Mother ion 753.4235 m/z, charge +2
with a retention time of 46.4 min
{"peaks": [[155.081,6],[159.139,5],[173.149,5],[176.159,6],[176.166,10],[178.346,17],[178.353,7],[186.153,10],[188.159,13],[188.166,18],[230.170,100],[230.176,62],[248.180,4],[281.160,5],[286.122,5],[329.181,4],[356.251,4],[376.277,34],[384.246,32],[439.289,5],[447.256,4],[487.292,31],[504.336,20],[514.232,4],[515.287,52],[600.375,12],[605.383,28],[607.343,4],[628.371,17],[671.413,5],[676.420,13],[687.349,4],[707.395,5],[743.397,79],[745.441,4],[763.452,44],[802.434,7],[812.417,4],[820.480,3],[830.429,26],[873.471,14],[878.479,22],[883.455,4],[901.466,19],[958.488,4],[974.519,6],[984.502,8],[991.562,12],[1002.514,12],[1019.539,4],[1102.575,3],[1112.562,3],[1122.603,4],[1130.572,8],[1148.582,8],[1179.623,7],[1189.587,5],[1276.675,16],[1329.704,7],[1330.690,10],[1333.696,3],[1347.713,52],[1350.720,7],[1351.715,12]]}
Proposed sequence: [+229.1629]-PGMIDSATQK[+229.1629]
Conf.: very strong
Modifications: a TMT 6/10/11-plex tag on the N-terminus and a TMT 6/10/11-plex tag on K10; Molecular formula: C59[13C]8H114N14[15N]2O20S; Calculated monoisotopic mass: 1504.8325 Da; Mass error: -0.0 ppm; Bonds covered: 9 of 9; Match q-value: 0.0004; Species: Mus musculus; Order not fixed by the main ion series: none
Fragment ions:
230.170	whole tag
356.251	a2
376.277	y1
384.246	b2
487.292	a3
504.336	y2
515.287	b3
600.375	a4
605.383	y3
628.371	b4
676.420	y4
743.397	b5
745.441	y5-H2O
763.452	y5
802.434	a6
812.417	b6-H2O
830.429	b6
873.471	a7
878.479	y6
883.455	b7-H2O
901.466	b7
974.519	a8
984.502	b8-H2O
991.562	y7
1002.514	b8
1102.575	a9
1112.562	b9-H2O
1122.603	y8
1130.572	b9
1179.623	y9

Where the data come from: Species in the dataset: Homo sapiens and Mus musculus. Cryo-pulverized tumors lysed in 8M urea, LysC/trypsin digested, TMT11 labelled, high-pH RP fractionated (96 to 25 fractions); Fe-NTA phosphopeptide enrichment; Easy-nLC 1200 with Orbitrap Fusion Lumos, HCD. Sample conditions: material: patient-derived xenograft tumor; clinical group: ER-positive breast cancer; fraction: 05. Digestion enzyme: trypsin. Fragmentation mode: HCD.